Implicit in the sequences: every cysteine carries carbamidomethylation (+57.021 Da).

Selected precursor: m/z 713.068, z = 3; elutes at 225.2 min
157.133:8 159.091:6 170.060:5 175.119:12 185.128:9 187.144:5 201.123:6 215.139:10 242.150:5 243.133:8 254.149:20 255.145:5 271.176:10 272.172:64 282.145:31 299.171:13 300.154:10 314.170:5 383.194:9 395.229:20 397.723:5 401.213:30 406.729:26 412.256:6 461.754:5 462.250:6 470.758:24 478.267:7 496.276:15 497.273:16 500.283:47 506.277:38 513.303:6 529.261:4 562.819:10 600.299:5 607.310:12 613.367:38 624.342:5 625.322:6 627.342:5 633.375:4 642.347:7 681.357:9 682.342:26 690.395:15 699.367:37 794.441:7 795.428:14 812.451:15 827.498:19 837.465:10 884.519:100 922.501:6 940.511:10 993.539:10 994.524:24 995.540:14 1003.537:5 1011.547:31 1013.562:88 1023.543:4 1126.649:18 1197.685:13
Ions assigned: nothing assigned
Candidate: none found
Neutral mass: 2136.182 Da

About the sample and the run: Recorded for this sample: organism: Synechococcus; treatment: cyanophage infection. Enzymatic digestion was performed using trypsin. The measurements used Q Exactive as the mass spectrometer and HCD for fragmentation.